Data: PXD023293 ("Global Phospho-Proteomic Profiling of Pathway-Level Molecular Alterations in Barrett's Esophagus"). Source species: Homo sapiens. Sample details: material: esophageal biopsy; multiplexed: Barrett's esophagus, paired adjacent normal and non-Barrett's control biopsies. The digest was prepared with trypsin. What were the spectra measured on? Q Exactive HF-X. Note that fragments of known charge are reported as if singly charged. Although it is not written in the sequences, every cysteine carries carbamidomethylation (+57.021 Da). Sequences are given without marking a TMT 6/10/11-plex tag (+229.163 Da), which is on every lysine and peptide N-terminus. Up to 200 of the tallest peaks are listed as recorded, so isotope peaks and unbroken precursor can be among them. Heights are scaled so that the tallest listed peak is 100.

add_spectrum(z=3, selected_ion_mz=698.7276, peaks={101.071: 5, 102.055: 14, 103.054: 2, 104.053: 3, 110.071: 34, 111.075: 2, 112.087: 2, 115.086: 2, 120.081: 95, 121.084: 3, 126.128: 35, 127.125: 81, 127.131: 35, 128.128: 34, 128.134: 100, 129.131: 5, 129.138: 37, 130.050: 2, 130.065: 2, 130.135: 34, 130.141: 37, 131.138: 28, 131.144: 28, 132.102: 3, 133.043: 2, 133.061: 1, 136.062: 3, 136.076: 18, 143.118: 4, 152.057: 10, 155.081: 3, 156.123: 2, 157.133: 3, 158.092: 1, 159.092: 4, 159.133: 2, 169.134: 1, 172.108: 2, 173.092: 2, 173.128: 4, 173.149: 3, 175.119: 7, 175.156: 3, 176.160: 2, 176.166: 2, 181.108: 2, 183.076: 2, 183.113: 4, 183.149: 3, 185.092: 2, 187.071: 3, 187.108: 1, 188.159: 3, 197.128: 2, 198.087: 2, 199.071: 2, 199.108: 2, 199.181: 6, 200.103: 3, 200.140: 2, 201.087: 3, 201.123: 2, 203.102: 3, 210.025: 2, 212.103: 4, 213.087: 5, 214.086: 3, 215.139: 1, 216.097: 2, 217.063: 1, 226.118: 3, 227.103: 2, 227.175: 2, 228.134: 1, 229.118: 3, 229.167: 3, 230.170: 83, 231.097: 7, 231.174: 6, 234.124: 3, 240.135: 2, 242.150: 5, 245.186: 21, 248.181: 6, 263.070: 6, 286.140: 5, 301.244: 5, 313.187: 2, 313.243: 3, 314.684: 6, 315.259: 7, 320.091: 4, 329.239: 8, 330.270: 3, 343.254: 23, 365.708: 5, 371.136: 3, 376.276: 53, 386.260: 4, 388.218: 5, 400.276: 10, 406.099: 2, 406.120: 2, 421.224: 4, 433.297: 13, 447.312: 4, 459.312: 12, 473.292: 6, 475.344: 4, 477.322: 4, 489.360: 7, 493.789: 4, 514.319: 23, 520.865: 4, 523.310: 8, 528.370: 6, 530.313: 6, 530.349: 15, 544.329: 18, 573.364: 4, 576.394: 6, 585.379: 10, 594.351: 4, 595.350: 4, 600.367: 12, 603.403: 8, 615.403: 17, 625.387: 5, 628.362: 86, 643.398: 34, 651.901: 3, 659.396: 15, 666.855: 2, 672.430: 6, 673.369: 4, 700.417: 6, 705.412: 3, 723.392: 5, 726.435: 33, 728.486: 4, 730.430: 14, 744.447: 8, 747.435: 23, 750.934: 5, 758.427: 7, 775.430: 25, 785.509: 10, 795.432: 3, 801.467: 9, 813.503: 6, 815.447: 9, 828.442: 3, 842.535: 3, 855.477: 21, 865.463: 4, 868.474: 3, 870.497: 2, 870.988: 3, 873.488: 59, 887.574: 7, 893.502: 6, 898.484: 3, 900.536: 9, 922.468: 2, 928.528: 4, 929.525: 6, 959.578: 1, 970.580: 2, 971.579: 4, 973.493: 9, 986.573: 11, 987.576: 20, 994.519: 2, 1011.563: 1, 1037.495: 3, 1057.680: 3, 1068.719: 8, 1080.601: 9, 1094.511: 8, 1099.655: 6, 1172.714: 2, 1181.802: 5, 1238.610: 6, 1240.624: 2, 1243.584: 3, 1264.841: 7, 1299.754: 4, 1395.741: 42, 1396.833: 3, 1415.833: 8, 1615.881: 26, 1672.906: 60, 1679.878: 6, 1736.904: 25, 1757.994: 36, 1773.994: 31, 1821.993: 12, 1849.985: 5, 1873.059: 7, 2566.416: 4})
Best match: IGNNFM(ox)DGLKDGIIL
Chance of being right: 0.99
Close rivals: none in contention
Modified residues: oxidation on M6 | Theoretical neutral mass: 2093.1597 Da | Mass error: +0.6 ppm | Bond coverage: 14 of 14 | From protein: Calponin-1 (CNN1, P51911) | Organism: Homo sapiens | Observed mass: 2093.161 Da
Peak assignments:
immonium M: 104.053
immonium F: 120.081
immonium F isotope: 121.084
reporter: 126.128
reporter: 127.125
reporter: 127.131
reporter: 128.128
reporter: 128.134
reporter: 129.131
reporter: 129.138
reporter: 130.135
reporter: 130.141
reporter: 131.138
reporter: 131.144
y(1): 132.102
y(2)-H2O: 227.175
tag ion: 230.170
tag ion isotope: 231.174
y(2): 245.186
internal-DGL: 286.140
a(1): 315.259
internal-M(ox)DG: 320.091
b(1): 343.254
b(2): 400.276
b(3): 514.319
internal-GLK: 528.370
y(5): 530.313
a(4): 600.367
b(4): 628.362
internal-DGLK: 643.398
a(5): 747.435
b(5): 775.430
y(6): 887.574
b(6): 922.468
b(7)-CH4SO: 973.493
b(7): 1037.495
y(8): 1057.680
b(8): 1094.511
y(9): 1172.714
b(11)-CH4SO: 1615.881
b(12)-CH4SO: 1672.906
b(11): 1679.878
b(12): 1736.904
a(13): 1821.993
b(13): 1849.985